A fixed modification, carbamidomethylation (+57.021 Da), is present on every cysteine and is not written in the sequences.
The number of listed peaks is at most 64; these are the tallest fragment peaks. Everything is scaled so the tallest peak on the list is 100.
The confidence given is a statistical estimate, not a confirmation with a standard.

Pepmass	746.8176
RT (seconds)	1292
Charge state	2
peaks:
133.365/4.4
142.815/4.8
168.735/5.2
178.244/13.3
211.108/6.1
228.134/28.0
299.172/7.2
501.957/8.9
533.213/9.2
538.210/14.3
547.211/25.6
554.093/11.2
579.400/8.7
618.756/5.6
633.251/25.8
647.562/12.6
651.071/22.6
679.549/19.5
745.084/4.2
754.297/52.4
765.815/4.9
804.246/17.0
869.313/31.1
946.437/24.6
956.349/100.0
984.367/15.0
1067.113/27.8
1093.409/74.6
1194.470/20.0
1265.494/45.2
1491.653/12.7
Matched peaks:
754.30 → y(6)
869.31 → y(7)
956.35 → y(8)
1093.41 → y(9)
547.21 → y(9)²⁺
1194.47 → y(10)
1265.49 → y(11)
633.25 → y(11)²⁺
228.13 → b(2)
299.17 → b(3)
538.21 → y(9)-H2O²⁺
211.11 → b(2)-NH3
Top hit: VQATHSDSCACTR (0.99)
PTMs: only the fixed ones | Calculated monoisotopic mass: 1491.6195 Da | Backbone bonds with an ion: 6 of 12 | From protein: Peptidase S1 domain-containing protein (g.13287, A0A1B6GE75) | Precursor neutral mass: 1491.621 Da | Residues whose order the peaks leave open: V1-Q2, S8-R13

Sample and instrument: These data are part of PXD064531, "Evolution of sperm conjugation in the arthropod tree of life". Sample details: organism: Cuerna striata; material: spermatostyles (pooled from several males); extract: SDS-PAGE gel slice, in-gel tryptic digest; fraction: gel slice 3. Digestion protease: trypsin. Instrument for these spectra: Orbitrap Fusion Lumos.